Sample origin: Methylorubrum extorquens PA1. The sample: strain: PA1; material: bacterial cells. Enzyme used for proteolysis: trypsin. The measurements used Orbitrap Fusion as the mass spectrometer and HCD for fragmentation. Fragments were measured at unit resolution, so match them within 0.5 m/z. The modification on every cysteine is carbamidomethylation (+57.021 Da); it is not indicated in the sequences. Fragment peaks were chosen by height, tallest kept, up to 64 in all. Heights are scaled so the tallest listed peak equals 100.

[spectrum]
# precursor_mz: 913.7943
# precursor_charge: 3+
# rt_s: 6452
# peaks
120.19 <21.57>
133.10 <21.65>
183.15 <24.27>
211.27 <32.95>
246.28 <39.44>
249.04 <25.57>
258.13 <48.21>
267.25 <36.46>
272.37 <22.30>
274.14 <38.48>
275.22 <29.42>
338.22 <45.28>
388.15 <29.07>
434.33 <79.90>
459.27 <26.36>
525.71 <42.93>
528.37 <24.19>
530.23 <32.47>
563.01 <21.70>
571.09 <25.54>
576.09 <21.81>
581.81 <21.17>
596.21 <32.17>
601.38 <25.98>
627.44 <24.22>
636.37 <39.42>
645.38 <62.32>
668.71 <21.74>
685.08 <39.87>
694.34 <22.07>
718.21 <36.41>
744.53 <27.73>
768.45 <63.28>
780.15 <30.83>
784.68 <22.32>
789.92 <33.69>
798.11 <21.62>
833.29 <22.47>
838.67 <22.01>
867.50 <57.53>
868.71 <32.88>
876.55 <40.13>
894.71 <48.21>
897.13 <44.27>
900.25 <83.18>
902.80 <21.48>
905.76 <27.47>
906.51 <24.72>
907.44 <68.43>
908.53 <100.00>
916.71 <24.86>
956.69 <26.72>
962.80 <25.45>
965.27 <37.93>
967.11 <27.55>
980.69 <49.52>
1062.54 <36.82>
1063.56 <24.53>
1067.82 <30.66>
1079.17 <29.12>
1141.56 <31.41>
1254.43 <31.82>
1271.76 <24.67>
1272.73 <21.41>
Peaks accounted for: 275.22 = y2 +QK, 459.27 = y4 +AL, 645.38 = y5 +W, 744.53 = y6 +V, 1271.76 = y11, 267.25 = b2 +EH, 338.22 = b3 +A, 768.45 = b7, 867.50 = b8 +V, 434.33 = b8^2+, 980.69 = b9 +I, 571.09 = b10^2+ +C, 627.44 = y5-H2O or b11^2+, 120.19 = F immonium, 1272.73 = y11 M+1
Top hit: EHAPDAFVICITNPLDAMVWALQK
ID confidence: high
Lower-ranked matches: nothing close
Chemical formula: C124H191N31O35S2
Calculated monoisotopic mass: 2738.3560 Da
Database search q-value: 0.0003
Protein match: Malate dehydrogenase (mdh, A9W386)
Position in protein: 109-132
Stretches of unproven order: E1-H2, P4-F7, I11-N13, P14-M18, A21-L22, Q23-K24